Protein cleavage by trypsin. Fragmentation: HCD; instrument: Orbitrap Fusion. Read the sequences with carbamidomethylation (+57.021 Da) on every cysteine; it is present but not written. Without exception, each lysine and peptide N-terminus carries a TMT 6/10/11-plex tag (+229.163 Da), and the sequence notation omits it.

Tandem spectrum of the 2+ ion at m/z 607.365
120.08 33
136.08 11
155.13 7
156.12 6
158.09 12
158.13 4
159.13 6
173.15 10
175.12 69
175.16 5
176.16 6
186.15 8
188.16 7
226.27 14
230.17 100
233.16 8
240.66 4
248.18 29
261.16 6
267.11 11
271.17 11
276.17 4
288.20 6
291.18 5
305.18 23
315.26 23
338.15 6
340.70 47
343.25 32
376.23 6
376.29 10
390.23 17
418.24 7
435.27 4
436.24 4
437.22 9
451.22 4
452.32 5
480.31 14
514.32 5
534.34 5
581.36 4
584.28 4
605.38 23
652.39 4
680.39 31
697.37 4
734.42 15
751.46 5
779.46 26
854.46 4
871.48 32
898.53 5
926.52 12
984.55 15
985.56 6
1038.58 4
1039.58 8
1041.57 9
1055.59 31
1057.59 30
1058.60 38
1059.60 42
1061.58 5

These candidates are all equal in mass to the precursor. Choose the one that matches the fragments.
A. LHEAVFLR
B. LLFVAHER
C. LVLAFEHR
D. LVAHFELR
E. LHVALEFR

Answer A: LHEAVFLR.

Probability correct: 99%
Interpreted peaks:
- Imm-F, 120.08
- y1-NH3, 158.09
- y1, 175.12
- intact tag, 230.17
- int. FL-CO, 233.16
- int. FL, 261.16
- int. HE, 267.11
- y2-NH3, 271.17
- y2, 288.20
- a1, 315.26
- int. HEA, 338.15
- b4++, 340.70
- b1, 343.25
- b5++, 390.23
- y3-NH3, 418.24
- y3, 435.27
- y7++, 436.24
- int. HEAV, 437.22
- a2, 452.32
- b2, 480.31
- y4, 534.34
- a3, 581.36
- y5, 605.38
- a4, 652.39
- b4, 680.39
- y6, 734.42
- a5, 751.46
- b5, 779.46
- y7-NH3, 854.46
- y7, 871.48
- a6, 898.53
- b6, 926.52